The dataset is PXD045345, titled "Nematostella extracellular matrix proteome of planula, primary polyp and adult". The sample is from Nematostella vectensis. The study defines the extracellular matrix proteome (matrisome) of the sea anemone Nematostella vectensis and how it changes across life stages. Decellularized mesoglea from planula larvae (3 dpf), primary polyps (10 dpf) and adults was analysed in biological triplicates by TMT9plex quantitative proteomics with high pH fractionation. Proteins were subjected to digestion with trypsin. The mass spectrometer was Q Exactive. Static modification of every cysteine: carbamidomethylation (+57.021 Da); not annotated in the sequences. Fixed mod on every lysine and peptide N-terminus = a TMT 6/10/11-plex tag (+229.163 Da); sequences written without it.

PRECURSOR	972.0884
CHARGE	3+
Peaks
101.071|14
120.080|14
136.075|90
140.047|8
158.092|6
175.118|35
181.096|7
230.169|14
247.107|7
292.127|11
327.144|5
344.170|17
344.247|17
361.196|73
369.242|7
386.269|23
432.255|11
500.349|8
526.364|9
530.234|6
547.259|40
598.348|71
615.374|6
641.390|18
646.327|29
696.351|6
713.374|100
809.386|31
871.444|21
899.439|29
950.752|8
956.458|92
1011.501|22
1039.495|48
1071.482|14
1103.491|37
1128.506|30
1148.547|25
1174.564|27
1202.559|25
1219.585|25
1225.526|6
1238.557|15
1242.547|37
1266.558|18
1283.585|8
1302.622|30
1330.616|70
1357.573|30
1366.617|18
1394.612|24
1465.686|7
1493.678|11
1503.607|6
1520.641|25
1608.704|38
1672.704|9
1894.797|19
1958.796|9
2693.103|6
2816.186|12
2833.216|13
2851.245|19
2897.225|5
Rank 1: RPDDGEGM(ox)YQYDNGDFYVGEWR
Match probability: 99%
Modifications: oxidation on M8; Molecular formula: C125[13C]4H177N32[15N]O43S; Error: -2.4 ppm; Explained intensity: 80%; Cleavages seen: 18 of 21; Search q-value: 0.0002; Protein's organism: Nematostella vectensis; Observed mass: 2913.243 Da; Residues whose order the peaks leave open: P2-D3, G5-E6, G19-E20
Assigned peaks:
imm Q	101.07
imm F	120.08
imm Y	136.08
y1-NH3+	158.09
y1+	175.12
intact tag	230.17
internal-YQ	292.13
y2-NH3+	344.17
y2+	361.20
b1+	386.27
y4-NH3+	530.23
y4+	547.26
b3+	598.35
y5+	646.33
b4-NH3+	696.35
b4+	713.37
y6+	809.39
a6+	871.44
b6+	899.44
precursor-CH4SO+++	950.75
b7+	956.46
b8-CH4SO+	1039.50
y8+	1071.48
b8+	1103.49
y9+	1128.51
b9-CH4SO+	1202.56
y10-NH3+	1225.53
a9+	1238.56
y10+	1242.55
b9+	1266.56
b10-CH4SO+	1330.62
y11+	1357.57
a10+	1366.62
b10+	1394.61
b11-CH4SO+	1493.68
y12-NH3+	1503.61
y12+	1520.64
b12-CH4SO+	1608.70
b12+	1672.70
y15-CH4SO+	1894.80
b15+	1958.80